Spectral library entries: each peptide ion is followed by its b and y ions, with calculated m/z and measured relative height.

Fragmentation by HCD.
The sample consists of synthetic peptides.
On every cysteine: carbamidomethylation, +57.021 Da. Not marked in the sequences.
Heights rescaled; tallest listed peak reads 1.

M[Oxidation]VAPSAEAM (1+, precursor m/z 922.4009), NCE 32
150.058 (0.05) y(1);
221.095 (0.10) y(2);
247.111 (0.60) b(2);
318.148 (0.88) b(3);
350.138 (0.02) y(3);
421.175 (0.05) y(4);
502.233 (0.04) b(5);
508.207 (0.04) y(5);
573.270 (0.06) b(6);
605.260 (1.00) y(6);
676.297 (0.18) y(7);
702.313 (0.07) b(7);
773.350 (0.04) b(8)

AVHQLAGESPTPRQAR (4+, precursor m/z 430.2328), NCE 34
171.113 (0.06) b(2);
175.119 (0.12) y(1);
218.619 (0.01) b(4)++;
246.156 (0.01) y(2);
265.662 (0.02) y(4)++;
275.161 (0.01) b(5)++;
275.828 (0.04) y(7)+++;
304.839 (0.01) y(8)+++;
308.172 (0.15) b(3);
310.679 (0.01) b(6)++;
314.188 (0.12) y(5)++;
364.712 (0.05) y(6)++;
374.215 (0.03) y(3);
413.238 (0.39) y(7)++;
436.230 (0.27) b(4);
447.227 (0.01) b(9)++;
456.754 (0.78) y(8)++;
516.606 (0.02) y(14)+++;
521.275 (0.13) y(9)++;
530.316 (0.01) y(4);
549.314 (0.21) b(5);
549.786 (1.00) y(10)++;
585.305 (0.24) y(11)++;
620.352 (0.04) b(6);
627.369 (0.02) y(5);
641.847 (0.05) y(12)++;
677.373 (0.04) b(7);
705.876 (0.03) y(13)++;
806.416 (0.02) b(8)

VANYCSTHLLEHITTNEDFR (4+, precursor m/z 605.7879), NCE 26
171.113 (0.51) b(2);
175.119 (0.04) y(1);
285.156 (0.07) b(3);
322.187 (0.53) y(2);
437.214 (0.02) y(3);
542.274 (0.03) y(13)+++;
566.773 (0.08) y(9)++;
604.967 (0.03) y(15)+++;
631.294 (0.03) y(10)++;
658.311 (0.16) y(16)+++;
680.300 (0.07) y(5);
687.836 (0.07) y(11)++;
712.665 (0.33) y(17)+++;
713.333 (0.33) b(12)++;
744.378 (0.08) y(12)++;
750.680 (1.00) y(18)+++;
774.359 (0.78) y(19)+++;
781.348 (0.13) y(6);
812.908 (0.06) y(13)++;
863.431 (0.03) y(14)++;
882.395 (0.41) y(7);
906.947 (0.14) y(15)++;
986.963 (0.22) y(16)++;
992.465 (0.03) b(17)++;
995.479 (0.10) y(8);
1068.494 (0.06) y(17)++

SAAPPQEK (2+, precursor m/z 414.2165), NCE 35
147.113 (0.09) y(1);
159.076 (1.00) b(2);
230.114 (0.09) b(3);
251.137 (0.03) y(4)++;
276.155 (0.10) y(2);
299.663 (0.44) y(5)++;
327.166 (0.01) b(4);
335.182 (0.02) y(6)++;
404.214 (0.05) y(3);
424.219 (0.03) b(5);
501.267 (0.77) y(4);
598.320 (0.96) y(5);
669.357 (0.21) y(6);
740.394 (0.01) y(7)

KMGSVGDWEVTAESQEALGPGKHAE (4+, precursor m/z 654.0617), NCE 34
148.060 (0.44) y(1);
219.098 (0.14) y(2);
260.143 (0.04) b(2);
319.666 (0.10) y(6)++;
348.177 (0.10) y(7)++;
356.156 (0.49) y(3);
404.196 (0.04) b(4);
404.719 (0.05) y(8)++;
431.200 (0.06) b(8)++;
440.238 (0.05) y(9)++;
484.251 (0.06) y(4);
495.721 (0.08) b(9)++;
503.265 (0.19) b(5);
504.759 (0.04) y(10)++;
541.273 (0.07) y(5);
560.286 (0.21) b(6);
568.788 (0.07) y(11)++;
595.779 (0.08) b(11)++;
612.304 (0.44) y(12)++;
638.326 (0.48) y(6);
675.313 (0.64) b(7);
676.826 (0.37) y(13)++;
695.347 (1.00) y(7);
704.327 (0.03) y(20)+++;
712.344 (0.58) y(14)++;
762.868 (0.74) y(15)++;
808.431 (0.37) y(8);
812.402 (0.28) y(16)++;
861.392 (0.45) b(8);
876.924 (0.07) y(17)++;
879.468 (0.29) y(9);
990.435 (0.57) b(9);
1008.511 (0.17) y(10);
1089.503 (0.10) b(10);
1136.569 (0.04) y(11);
1223.601 (0.08) y(12)

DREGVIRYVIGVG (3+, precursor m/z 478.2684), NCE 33
175.108 (0.03) y(2);
232.129 (0.01) y(3);
272.135 (0.01) b(2);
401.178 (0.01) b(3);
413.730 (0.04) b(7)++;
458.199 (0.01) b(4);
495.262 (0.05) b(8)++;
544.796 (0.19) b(9)++;
557.268 (0.01) b(5);
601.338 (0.10) b(10)++;
607.345 (0.01) y(6);
629.849 (1.00) b(11)++;
670.352 (0.01) b(6);
679.383 (0.05) b(12)++

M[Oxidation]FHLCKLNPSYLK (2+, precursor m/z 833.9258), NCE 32
147.113 (0.46) y(1);
260.197 (0.39) y(2);
423.260 (0.35) y(3);
432.170 (0.64) b(3);
545.254 (0.18) b(4);
607.345 (0.85) y(5);
622.799 (0.25) b(10)++;
686.874 (1.00) y(11)++;
704.331 (0.30) b(11)++;
721.388 (0.29) y(6);
962.567 (0.23) y(8);
1060.507 (0.22) b(8);
1122.598 (0.82) y(9);
1235.682 (0.42) y(10);
1372.741 (0.19) y(11)

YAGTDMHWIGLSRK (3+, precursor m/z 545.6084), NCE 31
147.113 (0.01) y(1);
235.108 (0.21) b(2);
280.679 (0.01) y(5)++;
292.129 (0.02) b(3);
303.214 (0.01) y(2);
388.655 (0.01) b(7)++;
390.246 (0.03) y(3);
393.177 (0.01) b(4);
498.791 (0.08) y(8)++;
503.330 (0.02) y(4);
508.204 (0.01) b(5);
560.352 (0.20) y(5);
564.311 (0.13) y(9)++;
621.824 (0.06) y(10)++;
672.348 (0.12) y(11)++;
673.436 (0.15) y(6);
700.859 (1.00) y(12)++;
736.377 (0.63) y(13)++;
776.303 (0.01) b(7);
859.515 (0.17) y(7);
962.383 (0.01) b(8);
996.574 (0.05) y(8);
1127.614 (0.01) y(9);
1242.641 (0.01) y(10)

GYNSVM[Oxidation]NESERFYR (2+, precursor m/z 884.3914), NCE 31
175.119 (1.00) y(1);
335.135 (0.26) b(3);
338.182 (0.15) y(2);
422.167 (0.35) b(4);
485.251 (0.37) y(3);
521.235 (0.15) b(5);
550.760 (0.22) y(8)++;
641.352 (0.58) y(4);
717.328 (0.09) y(11)++;
770.394 (0.13) y(5);
774.349 (0.16) y(12)++;
857.426 (0.56) y(6);
1100.512 (0.12) y(8);
1547.691 (0.15) y(12);
1593.664 (0.22) b(13)

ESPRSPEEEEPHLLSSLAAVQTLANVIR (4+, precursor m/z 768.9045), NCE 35
175.119 (0.38) y(1);
217.082 (0.03) b(2);
288.203 (0.14) y(2);
387.271 (0.09) y(3);
470.236 (0.03) b(4);
501.314 (0.35) y(4);
557.268 (0.03) b(5);
572.352 (0.89) y(5);
585.749 (0.03) b(10)++;
634.276 (0.03) b(11)++;
685.436 (0.55) y(6);
702.805 (0.72) b(12)++;
759.347 (0.56) b(13)++;
783.363 (0.06) b(7);
786.483 (1.00) y(7);
815.889 (0.50) b(14)++;
859.405 (0.29) b(15)++;
902.921 (0.33) b(16)++;
912.406 (0.07) b(8);
914.542 (0.74) y(8);
959.463 (0.25) b(17)++;
994.982 (0.69) b(18)++;
1013.610 (0.08) y(9);
1030.500 (0.39) b(19)++;
1041.448 (0.08) b(9);
1080.034 (0.08) b(20)++;
1084.647 (0.04) y(10);
1170.491 (0.35) b(10);
1404.603 (0.05) b(12)

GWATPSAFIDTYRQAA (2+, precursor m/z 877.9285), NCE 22
244.108 (0.31) b(2);
289.151 (0.04) y(3);
315.145 (0.36) b(3);
416.193 (0.67) b(4);
445.252 (0.07) y(4);
513.246 (0.01) b(5);
600.278 (0.03) b(6);
608.315 (0.05) y(5);
670.336 (0.84) y(12)++;
671.315 (0.09) b(7);
709.363 (0.09) y(6);
720.859 (0.41) y(13)++;
756.378 (0.11) y(14)++;
797.886 (0.06) b(14)++;
818.383 (0.06) b(8);
824.390 (0.26) y(7);
833.405 (0.23) b(15)++;
849.418 (0.03) y(15)++;
931.467 (0.06) b(9);
937.474 (0.14) y(8);
1046.494 (0.03) b(10);
1084.542 (0.22) y(9);
1147.542 (0.02) b(11);
1155.579 (0.06) y(10);
1242.611 (0.05) y(11);
1310.605 (0.02) b(12);
1339.664 (1.00) y(12);
1440.712 (0.09) y(13);
1466.706 (0.03) b(13);
1511.749 (0.04) y(14)

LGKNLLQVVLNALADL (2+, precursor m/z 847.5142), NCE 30
132.102 (0.28) y(1);
171.113 (0.10) b(2);
247.129 (0.65) y(2);
299.208 (0.15) b(3);
318.166 (0.24) y(3);
413.251 (0.26) b(4);
431.250 (0.19) y(4);
433.777 (0.25) b(8)++;
483.311 (0.34) b(9)++;
502.287 (0.13) y(5);
526.335 (0.57) b(5);
539.853 (0.17) b(10)++;
596.874 (0.30) b(11)++;
616.330 (0.10) y(6);
632.393 (1.00) b(12)++;
639.419 (0.51) b(6);
729.414 (0.13) y(7);
767.477 (0.45) b(7);
866.546 (0.64) b(8);
965.614 (0.62) b(9);
1078.698 (0.29) b(10);
1192.741 (0.12) b(11);
1263.778 (0.30) b(12);
1376.862 (0.12) b(13)

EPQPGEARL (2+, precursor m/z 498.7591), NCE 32
132.102 (0.01) y(1);
227.103 (0.01) b(2);
273.156 (0.01) y(5)++;
288.203 (0.03) y(2);
321.682 (0.26) y(6)++;
355.161 (0.03) b(3);
359.240 (0.21) y(3);
385.711 (0.01) y(7)++;
434.238 (0.01) y(8)++;
452.214 (0.01) b(4);
488.283 (0.04) y(4);
545.304 (0.21) y(5);
642.357 (1.00) y(6);
770.416 (0.08) y(7);
867.468 (0.01) y(8)